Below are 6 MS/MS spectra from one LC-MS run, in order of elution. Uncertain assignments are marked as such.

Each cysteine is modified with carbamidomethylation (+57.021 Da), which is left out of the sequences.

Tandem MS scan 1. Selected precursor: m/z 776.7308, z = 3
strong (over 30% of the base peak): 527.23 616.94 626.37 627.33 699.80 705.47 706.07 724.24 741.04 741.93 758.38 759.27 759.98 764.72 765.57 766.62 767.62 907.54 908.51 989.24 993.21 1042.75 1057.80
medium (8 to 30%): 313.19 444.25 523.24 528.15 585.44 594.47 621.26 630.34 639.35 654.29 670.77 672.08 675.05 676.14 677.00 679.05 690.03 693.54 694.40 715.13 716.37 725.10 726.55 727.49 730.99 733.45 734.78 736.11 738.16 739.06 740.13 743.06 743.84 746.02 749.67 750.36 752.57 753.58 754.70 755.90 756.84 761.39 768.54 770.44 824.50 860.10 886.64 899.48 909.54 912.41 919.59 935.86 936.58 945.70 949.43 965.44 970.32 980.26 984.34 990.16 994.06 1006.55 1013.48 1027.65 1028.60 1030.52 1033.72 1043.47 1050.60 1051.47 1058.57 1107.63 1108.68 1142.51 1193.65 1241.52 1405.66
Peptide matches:
* NVHSNTGIFGIHTSTEAAFVPK as its M+1 isotope, probability 99%
Formula: C104H159N29O32
Monoisotopic mass: 2326.1706 Da
Explained peaks: 705.47 -> y20(3+) | 989.24 -> y19(2+) | 1042.75 -> b20(2+) | 1057.80 -> y20(2+) | 993.21 -> b19(2+) | 945.70 -> y18(2+) | 919.59 -> b18(2+) | 949.43 -> y9 | 1027.65 -> b10 | 639.35 -> b12(2+) | 761.39 -> y7 | 1050.60 -> y10 | 594.47 -> y11(2+) | 733.45 -> b14(2+) | 690.03 -> b13(2+) | 1028.60 -> b10 iso1

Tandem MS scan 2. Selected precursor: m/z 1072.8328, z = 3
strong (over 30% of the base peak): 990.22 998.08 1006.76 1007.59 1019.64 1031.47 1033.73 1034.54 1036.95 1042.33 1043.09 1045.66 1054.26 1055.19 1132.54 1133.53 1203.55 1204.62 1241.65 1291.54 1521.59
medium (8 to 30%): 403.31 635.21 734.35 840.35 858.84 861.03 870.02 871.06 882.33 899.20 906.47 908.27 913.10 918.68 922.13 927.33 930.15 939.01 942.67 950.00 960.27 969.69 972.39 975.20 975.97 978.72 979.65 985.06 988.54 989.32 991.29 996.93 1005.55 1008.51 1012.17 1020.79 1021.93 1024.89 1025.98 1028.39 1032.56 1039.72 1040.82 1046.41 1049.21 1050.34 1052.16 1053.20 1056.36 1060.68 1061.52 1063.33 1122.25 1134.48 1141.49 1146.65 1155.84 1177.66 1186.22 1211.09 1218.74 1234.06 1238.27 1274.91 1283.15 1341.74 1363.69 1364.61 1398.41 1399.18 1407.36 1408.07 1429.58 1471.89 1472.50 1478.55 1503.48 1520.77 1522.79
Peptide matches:
* TFPVSHPDEYSLFFANCAPETAVTMEVR as its M+1 isotope, probability 98%
Formula: C144H211N35O45S2
Monoisotopic mass: 3214.4740 Da
Explained peaks: 1132.54 -> y10 | 1042.33 -> b18(2+) | 1133.53 -> y10 iso1 | 1203.55 -> y11 | 1291.54 -> b23(2+) | 998.08 -> b17-H2O(2+) | 1521.59 -> b27(2+) | 990.22 -> y26(3+) | 1204.62 -> y11 iso1 | 1006.76 -> b17(2+) | 1241.65 -> b22(2+) | 1407.36 -> b25(2+) | 635.21 -> y5 | 1471.89 -> b26(2+) | 734.35 -> y6 | 922.13 -> y16(2+) | 906.47 -> y8 | 1155.84 -> b20(2+) | 1520.77 -> b13 | 1021.93 -> y18(2+) | 403.31 -> y3 | 1341.74 -> b24(2+) | 870.02 -> b15(2+) | 1363.69 -> y12 | 978.72 -> y17(2+) | 1364.61 -> y12 iso1

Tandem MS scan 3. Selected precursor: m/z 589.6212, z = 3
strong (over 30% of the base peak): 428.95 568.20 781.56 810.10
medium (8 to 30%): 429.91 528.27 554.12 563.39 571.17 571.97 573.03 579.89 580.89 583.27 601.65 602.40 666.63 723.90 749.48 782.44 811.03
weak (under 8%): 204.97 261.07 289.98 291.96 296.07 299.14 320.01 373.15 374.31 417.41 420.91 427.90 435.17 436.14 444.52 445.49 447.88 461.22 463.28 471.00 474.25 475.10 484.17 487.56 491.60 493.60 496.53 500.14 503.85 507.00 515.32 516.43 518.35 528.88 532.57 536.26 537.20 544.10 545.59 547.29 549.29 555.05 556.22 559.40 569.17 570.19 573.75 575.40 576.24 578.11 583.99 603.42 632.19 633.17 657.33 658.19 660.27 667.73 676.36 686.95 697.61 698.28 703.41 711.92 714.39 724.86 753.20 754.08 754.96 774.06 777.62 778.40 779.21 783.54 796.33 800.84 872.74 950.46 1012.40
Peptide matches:
* FGDDEFGHM[Oxidation]LVEILK as its M+1 isotope, probability 98%
Formula: C80H120N18O25S
Monoisotopic mass: 1764.8393 Da
Explained peaks: 810.10 -> y14(2+) | 781.56 -> y13(2+) | 723.90 -> y12(2+) | 666.63 -> y11(2+) | 601.65 -> y10(2+) or y5 | 528.27 -> y9(2+) | 435.17 -> b4 | 714.39 -> y6

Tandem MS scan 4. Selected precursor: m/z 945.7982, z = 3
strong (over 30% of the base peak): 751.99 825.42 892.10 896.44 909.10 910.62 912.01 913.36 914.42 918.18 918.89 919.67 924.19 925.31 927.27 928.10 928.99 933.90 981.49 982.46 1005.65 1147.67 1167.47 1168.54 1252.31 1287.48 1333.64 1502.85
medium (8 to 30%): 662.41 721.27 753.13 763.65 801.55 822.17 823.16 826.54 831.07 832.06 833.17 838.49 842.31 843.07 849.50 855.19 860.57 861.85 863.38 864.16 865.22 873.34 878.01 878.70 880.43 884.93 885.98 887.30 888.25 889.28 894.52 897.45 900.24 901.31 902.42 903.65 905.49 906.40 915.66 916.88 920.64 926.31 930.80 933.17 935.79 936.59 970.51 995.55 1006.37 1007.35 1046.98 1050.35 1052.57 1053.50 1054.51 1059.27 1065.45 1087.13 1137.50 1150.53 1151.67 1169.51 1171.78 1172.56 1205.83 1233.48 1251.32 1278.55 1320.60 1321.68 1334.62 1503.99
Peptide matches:
* DLFHAVQIAGVLGCSVDAGVYDDVASR as its M+1 isotope, probability 90%
Formula: C123H192N34O41S
Monoisotopic mass: 2833.3705 Da
Explained peaks: 825.42 -> y7 | 1005.65 -> b20(2+) | 927.27 -> b18(2+) | 981.49 -> y9 | 924.19 -> y8 | 1287.48 -> b25(2+) | 982.46 -> y9 iso1 | 925.31 -> y8 iso1 | 892.10 -> b17(2+) or y17(2+) | 1167.47 -> y11 | 1151.67 -> b11 | 1087.13 -> b21(2+) | 1052.57 -> b10 or y10 | 662.41 -> y6 | 826.54 -> y7 iso1 | 842.31 -> y16(2+) | 995.55 -> b9

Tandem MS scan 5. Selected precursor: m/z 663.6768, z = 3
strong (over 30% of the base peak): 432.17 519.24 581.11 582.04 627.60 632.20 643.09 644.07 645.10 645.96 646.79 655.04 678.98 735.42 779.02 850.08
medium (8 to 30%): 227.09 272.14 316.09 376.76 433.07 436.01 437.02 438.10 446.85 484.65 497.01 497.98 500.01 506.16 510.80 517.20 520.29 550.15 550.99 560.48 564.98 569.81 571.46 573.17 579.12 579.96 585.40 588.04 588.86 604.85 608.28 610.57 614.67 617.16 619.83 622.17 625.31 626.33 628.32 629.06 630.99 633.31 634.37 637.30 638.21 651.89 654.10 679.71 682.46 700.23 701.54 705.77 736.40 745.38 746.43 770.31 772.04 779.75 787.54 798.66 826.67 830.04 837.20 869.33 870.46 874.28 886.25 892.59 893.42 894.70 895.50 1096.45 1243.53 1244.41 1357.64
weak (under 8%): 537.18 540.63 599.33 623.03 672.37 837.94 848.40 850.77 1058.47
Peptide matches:
* SLDPEDIVVQFIISCPR as its M+1 isotope, probability 98%
Formula: C88H142N22O28S
Monoisotopic mass: 1987.0085 Da
Explained peaks: 432.17 -> y3 | 779.02 -> b14(2+) | 735.42 -> b13(2+) | 632.20 -> y5 | 678.98 -> b12(2+) | 519.24 -> y4 | 850.08 -> b15-H2O(2+) | 837.20 -> y14(2+) | 894.70 -> y15(2+) | 770.31 -> b7 | 1096.45 -> b10 | 869.33 -> b8 | 433.07 -> y3 iso1 | 745.38 -> y6 | 484.65 -> b9(2+) | 560.48 -> y9(2+) | 316.09 -> b3 | 622.17 -> b11(2+) | 446.85 -> y7(2+) | 633.31 -> y5 iso1 | 1243.53 -> b11 | 1244.41 -> b11 iso1 | 272.14 -> y2 | 510.80 -> y8(2+) | 746.43 -> y6 iso1 | 520.29 -> y4 iso1

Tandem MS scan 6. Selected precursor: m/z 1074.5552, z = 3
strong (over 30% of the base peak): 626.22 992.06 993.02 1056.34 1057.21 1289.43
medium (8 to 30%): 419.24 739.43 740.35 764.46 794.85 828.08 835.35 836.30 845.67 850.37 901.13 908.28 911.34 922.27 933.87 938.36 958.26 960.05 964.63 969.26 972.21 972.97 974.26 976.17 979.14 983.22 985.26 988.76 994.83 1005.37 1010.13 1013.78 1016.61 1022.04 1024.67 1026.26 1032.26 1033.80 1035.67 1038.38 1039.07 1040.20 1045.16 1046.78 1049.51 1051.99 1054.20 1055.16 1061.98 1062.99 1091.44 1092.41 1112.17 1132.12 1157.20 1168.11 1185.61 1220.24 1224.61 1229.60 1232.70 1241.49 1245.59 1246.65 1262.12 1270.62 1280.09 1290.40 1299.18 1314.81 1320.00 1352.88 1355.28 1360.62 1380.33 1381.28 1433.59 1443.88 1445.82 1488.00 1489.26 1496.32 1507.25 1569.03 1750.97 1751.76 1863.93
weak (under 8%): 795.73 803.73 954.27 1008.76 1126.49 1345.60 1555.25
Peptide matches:
* ELLFCTPGALQYLSGVILFEETLYQSTK as its M+1 isotope, probability 60%
* anything else, probability 40%
Explained peaks: 1289.43 -> b23-H2O(2+) | 626.22 -> y5 | 739.43 -> y6 | 988.76 -> b18(2+) | 1443.88 -> b25(2+) | 1061.98 -> b19(2+) | 1245.59 -> y10 | 764.46 -> b6 | 1433.59 -> y25(2+) | 1126.49 -> b20(2+)

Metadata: The proteins had been digested by trypsin. Precursors were fragmented using CID. Expect fragment mass errors of up to 0.5 m/z.